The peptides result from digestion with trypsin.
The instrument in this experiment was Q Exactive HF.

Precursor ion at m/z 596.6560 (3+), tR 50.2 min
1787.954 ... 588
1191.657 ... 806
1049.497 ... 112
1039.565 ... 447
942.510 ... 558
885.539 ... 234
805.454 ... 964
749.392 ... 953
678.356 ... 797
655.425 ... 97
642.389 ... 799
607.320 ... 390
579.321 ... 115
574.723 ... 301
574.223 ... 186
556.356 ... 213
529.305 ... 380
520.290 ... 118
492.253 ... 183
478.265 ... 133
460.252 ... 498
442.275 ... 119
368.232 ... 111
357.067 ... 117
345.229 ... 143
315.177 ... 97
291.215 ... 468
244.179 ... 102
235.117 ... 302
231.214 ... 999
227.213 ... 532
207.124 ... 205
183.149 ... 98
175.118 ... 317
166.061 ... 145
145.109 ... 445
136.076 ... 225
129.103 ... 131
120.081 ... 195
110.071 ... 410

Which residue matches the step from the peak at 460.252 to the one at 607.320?
Subtraction gives 147.068, which matches the residue mass of phenylalanine (F) (147.068).

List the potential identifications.
[iTRAQ4plex]-SLDFAAPHYLSGPLR
Conf.: 0.99
Runners-up: none found

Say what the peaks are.
175.118 -> y1, 442.275 -> y4, 529.305 -> y5, 642.389 -> y6, 805.454 -> y7, 942.510 -> y8, 1039.565 -> y9, 520.290 -> y9++, 345.229 -> b2, 460.252 -> b3, 607.320 -> b4, 678.356 -> b5, 749.392 -> b6, 492.253 -> b8++, 368.232 -> y3-NH3, 579.321 -> a4, 1787.954 -> p, 207.124 -> int PH-CO, 235.117 -> int PH, 110.071 -> imm. H, 120.081 -> imm. F, 136.076 -> imm. Y, 145.109 -> intact tag

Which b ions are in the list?
b2, b3, b4, b5, b6 and b8.

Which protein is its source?
Formamidase (TRITD_6Bv1G212340, A0A9R0YW63, Triticum turgidum), residues 68 to 82 (shared; other genes: 2).

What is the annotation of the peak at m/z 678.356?
The ion observed at m/z 678.356 is b5. It represents the first 5 residues (SLDFA), charge 1+.

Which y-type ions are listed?
y1, y4, y5, y6, y7, y8 and y9.